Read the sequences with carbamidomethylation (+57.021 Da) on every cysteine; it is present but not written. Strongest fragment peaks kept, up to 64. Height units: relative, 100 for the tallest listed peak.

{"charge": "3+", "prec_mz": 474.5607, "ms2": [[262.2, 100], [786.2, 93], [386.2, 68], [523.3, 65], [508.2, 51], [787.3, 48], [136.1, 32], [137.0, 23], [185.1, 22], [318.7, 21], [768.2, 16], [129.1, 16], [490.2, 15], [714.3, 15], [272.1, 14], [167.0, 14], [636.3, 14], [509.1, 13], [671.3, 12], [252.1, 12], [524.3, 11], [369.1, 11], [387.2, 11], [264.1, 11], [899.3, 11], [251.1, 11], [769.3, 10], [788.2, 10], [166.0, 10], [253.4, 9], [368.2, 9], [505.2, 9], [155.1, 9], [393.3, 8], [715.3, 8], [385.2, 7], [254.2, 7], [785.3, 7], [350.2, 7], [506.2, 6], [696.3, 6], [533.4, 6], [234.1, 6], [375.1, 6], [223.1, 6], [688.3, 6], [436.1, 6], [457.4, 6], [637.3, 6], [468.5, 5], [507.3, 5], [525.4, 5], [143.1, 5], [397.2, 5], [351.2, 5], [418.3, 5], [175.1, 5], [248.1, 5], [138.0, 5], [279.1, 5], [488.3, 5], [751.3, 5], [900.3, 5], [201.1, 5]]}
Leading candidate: R[Label:13C(6)15N(4)]PEDYDIHNSR[Label:13C(6)15N(4)] (very high)
Mods: a heavy SILAC label on R1 and a heavy SILAC label on R11
Calculated mass: 1420.6598 Da
Mass error: +0.3 ppm
Intensity explained: 70%
Backbone bonds with an ion: 9 of 10
From protein: YTH domain-containing protein 1 (YTHDC1, Q96MU7)
Protein positions: 536-546
Precursor neutral mass: 1420.660 Da
Order not fixed by the main ion series: R1-P2
Matched peaks:
| m/z | ion |
|---|---|
| 136.1 | imm Y |
| 167.0 | y1-H2O |
| 185.1 | y1 |
| 262.2 | y4++ |
| 264.1 | b2 |
| 272.1 | y2 |
| 318.7 | y5++ |
| 368.2 | y3-H2O |
| 369.1 | y3-NH3 |
| 375.1 | b3-H2O |
| 386.2 | y3 |
| 387.2 | y3 isotope |
| 393.3 | b3 |
| 490.2 | b4-H2O |
| 505.2 | y4-H2O |
| 508.2 | b4 |
| 509.1 | b4 isotope |
| 523.3 | y4 |
| 524.3 | y4 isotope |
| 636.3 | y5 |
| 637.3 | y5 isotope |
| 671.3 | b5 |
| 751.3 | y6 |
| 786.2 | b6 |
| 787.3 | b6 isotope |
| 899.3 | b7 |
| 900.3 | b7 isotope |

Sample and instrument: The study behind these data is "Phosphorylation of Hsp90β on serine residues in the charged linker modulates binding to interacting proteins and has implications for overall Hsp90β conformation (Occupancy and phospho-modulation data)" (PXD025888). The sample originates from Homo sapiens. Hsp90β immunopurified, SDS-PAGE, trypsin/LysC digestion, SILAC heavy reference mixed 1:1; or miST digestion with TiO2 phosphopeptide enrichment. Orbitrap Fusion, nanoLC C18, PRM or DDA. The mass spectrometer used for acquisition was Orbitrap Fusion. Low-resolution MS/MS; allow 0.5 m/z on fragment masses.